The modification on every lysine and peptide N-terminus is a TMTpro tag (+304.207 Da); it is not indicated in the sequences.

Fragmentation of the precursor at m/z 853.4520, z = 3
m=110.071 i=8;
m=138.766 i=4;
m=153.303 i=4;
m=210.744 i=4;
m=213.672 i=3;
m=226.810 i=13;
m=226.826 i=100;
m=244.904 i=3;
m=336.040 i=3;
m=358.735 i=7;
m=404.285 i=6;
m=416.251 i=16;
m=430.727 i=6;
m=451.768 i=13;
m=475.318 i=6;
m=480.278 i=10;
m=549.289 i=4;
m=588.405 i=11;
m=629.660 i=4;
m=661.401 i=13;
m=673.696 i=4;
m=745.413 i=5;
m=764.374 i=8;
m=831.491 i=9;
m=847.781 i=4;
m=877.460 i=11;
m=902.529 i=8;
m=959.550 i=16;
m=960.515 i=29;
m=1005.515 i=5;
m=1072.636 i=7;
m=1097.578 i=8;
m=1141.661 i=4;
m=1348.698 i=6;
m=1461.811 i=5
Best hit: EQDSLQLTELHPSDYPLLR (0.90)
PTMs: only the fixed ones
Formula: C107[13C]7H181N27[15N]2O37
Monoisotopic mass: 2557.3349 Da
Error: -0.3 ppm
Bonds covered: 7 of 18
Observed mass: 2557.334 Da
Order not shown by the fragments: E1-S4, L7-E9, P12-D14, Y15-R19
Assignments: 110.071 is Imm-H; 549.289 is y9²⁺; 661.401 is y5; 764.374 is b4; 847.781 is precursor-NH3³⁺; 877.460 is b5; 960.515 is y8; 1005.515 is b6; 1097.578 is y9; 1348.698 is b9

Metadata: The enzyme used for digestion was trypsin. MS/MS acquired on Orbitrap Fusion Lumos.